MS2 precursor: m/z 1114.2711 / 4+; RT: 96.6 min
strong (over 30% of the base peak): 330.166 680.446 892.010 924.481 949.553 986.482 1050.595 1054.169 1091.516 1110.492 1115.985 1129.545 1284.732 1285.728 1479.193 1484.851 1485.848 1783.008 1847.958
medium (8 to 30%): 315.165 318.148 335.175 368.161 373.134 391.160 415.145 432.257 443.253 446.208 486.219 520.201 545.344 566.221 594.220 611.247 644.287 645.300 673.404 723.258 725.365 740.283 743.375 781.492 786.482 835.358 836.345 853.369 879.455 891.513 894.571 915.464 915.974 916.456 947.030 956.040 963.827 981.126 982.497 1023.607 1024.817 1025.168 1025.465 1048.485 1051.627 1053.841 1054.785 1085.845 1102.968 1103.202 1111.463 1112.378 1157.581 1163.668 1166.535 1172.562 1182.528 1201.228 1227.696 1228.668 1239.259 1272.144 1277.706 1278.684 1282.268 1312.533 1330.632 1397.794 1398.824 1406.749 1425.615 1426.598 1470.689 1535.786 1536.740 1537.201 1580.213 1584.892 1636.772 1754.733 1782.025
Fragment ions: y3 +KER (432.257), y4 +L (545.344), y5 +Q (673.404), y6 +L (786.482), y7 +Y (949.553), y8 +T (1050.595), y9 +L (1163.668), y10 +N (1277.706), y11 +E (1406.749), y12 +E (1535.786), y15 +PNT (1847.958), y15^2 (924.481), y19^2 (1157.581), y21^2 +TK (1272.144), y25^2 (1479.193), y25^3 (986.482), y26^2 +D (1536.740), y26^3 (1024.817), y27^2 +S (1580.213), y27^3 (1053.841), y28^2 +L (1636.772), y28^3 (1091.516), y31^3 +SEI (1201.228), b3 +GYF (368.161), b5 +NE (611.247), b6 +E (740.283), b7 +L (853.369), b10 +SEI (1182.528), y15-H2O^2 (915.464), y15-NH3^2 (915.974), y25-NH3^2 (1470.689), b5-NH3 (594.220), b6-NH3 (723.258), b7-H2O (835.358), b7-NH3 (836.345), int ELS (330.166), int NEE (373.134), int FNE (391.160), int DPSD (415.145), int LSEI (443.253), int NEEL (486.219), int FNEE (520.201), int PSDDTK (644.287), y27^3 iso1 (1054.169)
Assignment: GYFNEELSEILSDPSDDTKGFFDPNTEENLTYLQLKER [secure, 99%]
PTMs: none | Intensity explained: 46% | Bond coverage: 21 of 37 | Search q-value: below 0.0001 | Species: Homo sapiens | Neutral mass: 4453.055 Da | Order taken from the database: G1-F3, N4-E5, S8-I10, P14-D17, T18-K19, G20-D23, P24-T26, K36-R38
Probably co-isolated: MSVQPTVSLGGFEITPPVVLR, 2+, precursor 1114.11. Ions: b3 (318.148), b4 (446.208), y6 (680.446), b7 (743.375), y7 (781.492), y8 (894.571), y12 (1284.732), y14 (1484.851), y17 (1782.025)

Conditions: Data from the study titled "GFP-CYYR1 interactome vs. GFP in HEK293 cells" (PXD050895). Sample: Homo sapiens. Proteolytic enzyme: trypsin. Instrument = Q Exactive HF-X; fragmentation = HCD.